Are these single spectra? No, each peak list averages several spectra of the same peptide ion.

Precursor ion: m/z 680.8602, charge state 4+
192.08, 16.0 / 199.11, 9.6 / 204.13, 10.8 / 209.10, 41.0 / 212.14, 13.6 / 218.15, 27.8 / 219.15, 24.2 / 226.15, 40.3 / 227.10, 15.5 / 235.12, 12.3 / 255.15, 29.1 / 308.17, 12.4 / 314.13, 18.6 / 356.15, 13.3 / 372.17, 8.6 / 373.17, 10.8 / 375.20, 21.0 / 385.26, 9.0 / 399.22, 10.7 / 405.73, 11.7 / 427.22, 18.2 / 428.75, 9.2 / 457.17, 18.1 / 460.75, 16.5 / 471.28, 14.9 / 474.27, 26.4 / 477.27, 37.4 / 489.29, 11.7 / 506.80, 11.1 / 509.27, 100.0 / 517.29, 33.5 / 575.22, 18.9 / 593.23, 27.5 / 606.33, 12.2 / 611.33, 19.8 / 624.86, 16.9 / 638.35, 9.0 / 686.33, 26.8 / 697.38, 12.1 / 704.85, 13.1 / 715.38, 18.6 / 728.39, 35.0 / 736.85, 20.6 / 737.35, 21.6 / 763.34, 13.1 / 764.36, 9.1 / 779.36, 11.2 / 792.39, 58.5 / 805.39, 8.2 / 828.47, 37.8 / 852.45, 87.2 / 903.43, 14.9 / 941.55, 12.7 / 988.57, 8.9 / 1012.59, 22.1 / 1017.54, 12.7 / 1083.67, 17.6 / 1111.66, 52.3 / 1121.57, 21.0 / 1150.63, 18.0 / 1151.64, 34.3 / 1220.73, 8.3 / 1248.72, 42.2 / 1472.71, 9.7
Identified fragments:
- y2 +AK, 218.15
- y6, 606.33
- y8 +GE, 792.39
- y9++ +K, 460.75
- y10 +P, 1017.54
- y10++, 509.27
- y14, 1472.71
- y14++, 736.85
- y15++ +H, 805.39
- b5, 517.29
- b7 +PT, 715.38
- b8 +L, 828.47
- b9 +I, 941.55
- b9++, 471.28
- b10 +A, 1012.59
- b10++, 506.80
- b11 +V, 1111.66
- b12 +H, 1248.72
- b12++, 624.86
- b16++, 852.45
- y8-CH4SO, 728.39
- y9-CH4SO++, 428.75
- y10-CH4SO++, 477.27
- y14-CH4SO++, 704.85
- b7-H2O, 697.38
- b8-H2O++, 405.73
- a5, 489.29
- a11, 1083.67
- a12, 1220.73
- internal PT, 199.11
- internal PK, 226.15
- internal PE, 227.10
- internal HP, 235.12
- internal AVH, 308.17
- y14++ 13C, 737.35
Ranking:
- RGFGVPTLIAVHPENDPKGEGM[Oxidation]AIAK | 0.90
Calculated mass: 2719.4116 Da
Bonds covered: 12 of 25
Source protein: Ketol-acid reductoisomerase (NADP(+)) (ilvC, P05793)
Organism: Escherichia coli
Order not fixed by the main ion series: R1-V5, P6-T7, P13-D16, G19-E20, G21-I24, A25-K26

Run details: Organism(s): Escherichia coli. How were the ions fragmented? By HCD.